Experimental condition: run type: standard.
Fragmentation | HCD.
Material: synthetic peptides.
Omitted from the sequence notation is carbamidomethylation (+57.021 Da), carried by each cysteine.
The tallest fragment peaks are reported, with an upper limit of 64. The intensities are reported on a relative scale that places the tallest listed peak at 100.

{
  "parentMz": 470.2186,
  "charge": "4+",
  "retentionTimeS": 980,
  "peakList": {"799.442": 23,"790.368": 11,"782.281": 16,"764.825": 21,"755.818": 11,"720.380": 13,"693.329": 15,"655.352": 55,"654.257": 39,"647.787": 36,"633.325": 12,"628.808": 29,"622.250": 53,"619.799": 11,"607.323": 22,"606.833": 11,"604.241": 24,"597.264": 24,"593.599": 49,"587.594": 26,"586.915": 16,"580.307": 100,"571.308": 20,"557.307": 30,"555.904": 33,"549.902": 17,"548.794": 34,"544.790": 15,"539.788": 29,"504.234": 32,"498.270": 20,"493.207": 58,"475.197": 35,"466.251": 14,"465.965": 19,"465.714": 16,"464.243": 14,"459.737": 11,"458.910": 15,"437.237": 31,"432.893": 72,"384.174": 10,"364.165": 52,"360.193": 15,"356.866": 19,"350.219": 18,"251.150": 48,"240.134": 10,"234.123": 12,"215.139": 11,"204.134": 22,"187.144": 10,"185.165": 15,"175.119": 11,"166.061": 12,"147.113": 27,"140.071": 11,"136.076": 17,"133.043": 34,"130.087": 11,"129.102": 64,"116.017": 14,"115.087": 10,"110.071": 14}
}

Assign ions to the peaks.
y1-H2O	129.102
y4	493.207
y5	622.250
y3	364.165
y15+++	593.599
int(IH)	251.150
y4-H2O	475.197
imm. C(cam)	133.043
b10++	548.794
y14+++	555.904
b11++	628.808
b10-H2O++	539.788
y1	147.113
y5-H2O	604.241
y2	204.134
b6	607.323
y13++	764.825
b9++	498.270
prec-NH3++++	465.965
b3	350.219
imm. Y	136.076
prec-H2O++++	465.714
y6	782.281
b12++	693.329
a2	185.165
imm. H	110.071
b11-H2O++	619.799
y1-NH3	130.087
y13-H2O++	755.818

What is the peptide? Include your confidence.
VIHAGEKPYTCEECGK (confidence 99%)

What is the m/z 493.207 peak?
The ion observed at m/z 493.207 is y4. It represents the last 4 residues (ECGK), charge 1+.

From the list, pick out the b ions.
b3, b6, b9, b10, b11 and b12.